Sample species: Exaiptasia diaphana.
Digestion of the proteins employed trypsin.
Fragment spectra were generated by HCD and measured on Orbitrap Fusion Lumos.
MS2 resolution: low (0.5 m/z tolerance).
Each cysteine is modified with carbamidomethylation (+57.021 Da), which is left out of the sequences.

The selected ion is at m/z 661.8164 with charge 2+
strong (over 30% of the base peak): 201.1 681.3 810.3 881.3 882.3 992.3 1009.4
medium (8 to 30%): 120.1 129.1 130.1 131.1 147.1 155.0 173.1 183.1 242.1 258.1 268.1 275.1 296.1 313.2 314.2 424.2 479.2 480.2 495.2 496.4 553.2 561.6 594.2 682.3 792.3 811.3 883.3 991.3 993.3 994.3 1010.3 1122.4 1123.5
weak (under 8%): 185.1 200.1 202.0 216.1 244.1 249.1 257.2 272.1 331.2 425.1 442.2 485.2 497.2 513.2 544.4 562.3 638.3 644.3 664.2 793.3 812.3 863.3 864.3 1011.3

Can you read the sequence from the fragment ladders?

A precursor at m/z 661.8164 with charge 2+ means a neutral mass of 1321.618 Da.

y ions, from the C-terminus, starting at water plus a proton (19.018):
y1 147.1: +128.1 = K/Q
y2 275.1: +128.0 = K/Q
y4 479.2: +204.1 = a mass that would fit F + G, or G + M(+15.99)
y5 594.2: +115.0 = D
y6 681.3: +87.1 = S
y7 810.3: +129.0 = E
y8 881.3: +71.0 = A
y9 1009.4: +128.1 = K/Q
y10 1122.4: +113.0 = L/I
Last y ion to whole peptide (MH+): 200.2 = a mass that would fit A + E, or L/I + S, or T + V

b series read N-terminus first; origin at a proton (1.007):
b2 201.1: +200.1 = a mass that would fit A + E, or L/I + S, or T + V
b3 314.2: +113.1 = L/I
b4 442.2: +128.0 = K/Q
b5 513.2: +71.0 = A

So far the sequence reads [200.1 Da]L(K/Q)AESD[204.1 Da](K/Q)(K/Q), with masses in place of the unread parts. L stands for leucine or isoleucine, which have the same mass.

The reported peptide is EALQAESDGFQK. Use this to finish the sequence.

EA accounts for the 200.1 gap (calc. 200.080).
GF accounts for the 204.1 gap (calc. 204.090).
Total: 1321.615 Da calculated, 1321.618 Da from the precursor.

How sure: firm
Interpreted peaks:
mz,ion
120.1,imm F
129.1,y1-H2O
147.1,y1
173.1,a2
183.1,b2-H2O
201.1,b2
257.2,y2-H2O
258.1,y2-NH3
275.1,y2
296.1,b3-H2O
314.2,b3
424.2,b4-H2O
442.2,b4
479.2,y4
480.2,y4 M+1
485.2,a5
495.2,b5-H2O
496.4,y9-H2O++ or b5-NH3
513.2,b5
594.2,y5
664.2,y6-NH3
681.3,y6
682.3,y6 M+1
810.3,y7
811.3,y7 M+1
863.3,y8-H2O
881.3,y8
882.3,y8 M+1
1009.4,y9
1010.3,y9 M+1
1122.4,y10